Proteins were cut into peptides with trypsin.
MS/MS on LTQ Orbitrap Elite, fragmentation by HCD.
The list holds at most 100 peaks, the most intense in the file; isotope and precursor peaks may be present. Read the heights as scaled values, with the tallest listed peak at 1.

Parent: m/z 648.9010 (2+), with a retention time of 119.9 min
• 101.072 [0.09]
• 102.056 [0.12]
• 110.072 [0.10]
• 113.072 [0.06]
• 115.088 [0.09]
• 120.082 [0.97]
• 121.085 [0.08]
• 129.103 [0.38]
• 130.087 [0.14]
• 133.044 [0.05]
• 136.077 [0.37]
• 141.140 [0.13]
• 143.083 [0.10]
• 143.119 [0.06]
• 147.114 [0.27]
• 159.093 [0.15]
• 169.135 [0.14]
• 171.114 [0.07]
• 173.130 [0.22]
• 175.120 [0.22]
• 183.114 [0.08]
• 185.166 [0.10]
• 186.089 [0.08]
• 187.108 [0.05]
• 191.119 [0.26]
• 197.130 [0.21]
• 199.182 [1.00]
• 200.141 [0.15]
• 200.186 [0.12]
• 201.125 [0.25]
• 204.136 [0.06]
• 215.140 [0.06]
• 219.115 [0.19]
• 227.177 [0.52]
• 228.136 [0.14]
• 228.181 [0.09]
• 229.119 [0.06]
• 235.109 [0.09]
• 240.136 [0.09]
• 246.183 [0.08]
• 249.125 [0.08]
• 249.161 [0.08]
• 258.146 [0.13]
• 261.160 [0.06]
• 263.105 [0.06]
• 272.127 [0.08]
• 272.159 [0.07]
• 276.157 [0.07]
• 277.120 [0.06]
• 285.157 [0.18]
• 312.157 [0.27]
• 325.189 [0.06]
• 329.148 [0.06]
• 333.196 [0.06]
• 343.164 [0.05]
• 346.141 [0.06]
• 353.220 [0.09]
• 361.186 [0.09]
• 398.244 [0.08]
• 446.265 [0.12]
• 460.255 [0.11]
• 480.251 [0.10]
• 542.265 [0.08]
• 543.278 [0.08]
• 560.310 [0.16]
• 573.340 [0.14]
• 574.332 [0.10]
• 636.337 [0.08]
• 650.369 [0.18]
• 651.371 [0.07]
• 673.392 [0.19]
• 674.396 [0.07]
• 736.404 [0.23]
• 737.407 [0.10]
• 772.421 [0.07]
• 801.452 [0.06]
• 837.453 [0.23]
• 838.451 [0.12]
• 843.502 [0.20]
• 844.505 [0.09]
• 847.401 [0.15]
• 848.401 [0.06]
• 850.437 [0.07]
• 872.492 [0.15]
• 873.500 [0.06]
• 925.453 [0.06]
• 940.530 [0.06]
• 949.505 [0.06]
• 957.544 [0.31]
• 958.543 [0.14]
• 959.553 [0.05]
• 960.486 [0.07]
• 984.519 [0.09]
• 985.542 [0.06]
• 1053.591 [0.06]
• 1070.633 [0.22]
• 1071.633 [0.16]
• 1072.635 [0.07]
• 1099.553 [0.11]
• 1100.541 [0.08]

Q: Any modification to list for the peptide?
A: No, there is none to report.

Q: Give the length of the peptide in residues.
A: 12 amino acid residues.

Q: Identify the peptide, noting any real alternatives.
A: IIINGLLNGLEK (confident, 99%)

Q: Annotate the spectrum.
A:
199.182  a2
227.177  b2
129.103  y1-H2O
957.544  y9
147.114  y1
1070.633  y10
843.502  y8
673.392  y6
285.157  internal ING
1071.633  y10 13C
560.310  y5
130.087  y1-NH3
958.543  y9 13C
258.146  y2-H2O
446.265  y4
200.186  a2 13C
102.056  imm E
844.505  y8 13C
228.181  b2 13C
543.278  y5-NH3
398.244  internal IING
674.396  y6 13C
1072.635  y10 13C2
276.157  y2
1053.591  y10-NH3
959.553  y9 13C2